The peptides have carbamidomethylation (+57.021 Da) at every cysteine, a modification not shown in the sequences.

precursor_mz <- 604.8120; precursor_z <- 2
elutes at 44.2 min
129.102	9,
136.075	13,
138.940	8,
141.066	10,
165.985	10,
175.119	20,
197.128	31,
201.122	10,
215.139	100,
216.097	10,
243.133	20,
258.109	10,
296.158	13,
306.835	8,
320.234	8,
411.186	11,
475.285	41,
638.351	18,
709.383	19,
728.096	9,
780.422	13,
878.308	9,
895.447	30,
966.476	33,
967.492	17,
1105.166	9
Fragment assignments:
y4+: 475.285
y5+ +Y: 638.351
y6+ +A: 709.383
y7+ +A: 780.422
y8+ +D: 895.447
y9+ +A: 966.476
b2+ +EL: 243.133
y1-H2O+: 129.102
b3-H2O+: 296.158
b4-H2O+: 411.186
a2+: 215.139
SQ internal: 216.097
ADA internal: 258.109
immonium Y: 136.075
Call: ELADAAYSQLK
Probability correct: 99%
Formula: C53H85N13O19
Explained intensity: 69%
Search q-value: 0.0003
Measured neutral mass: 1207.609 Da

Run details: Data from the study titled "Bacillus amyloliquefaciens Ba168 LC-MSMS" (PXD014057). Species of origin: Bacillus amyloliquefaciens. Shotgun proteomic profiling of the secreted proteins of the biocontrol strain Bacillus amyloliquefaciens Ba168 to identify antimicrobial proteins active against apple blue mold (Penicillium expansum). A single culture supernatant protein sample was analysed; no comparative groups. Experimental condition: strain: Ba168 (CGMCC 6462); material: culture supernatant proteins; medium: inorganic nitrogen medium (glucose, ammonium sulfate); time: 72 h; extract: ammonium sulfate precipitate, tryptic digest. Protease: trypsin. Instrument = Q Exactive.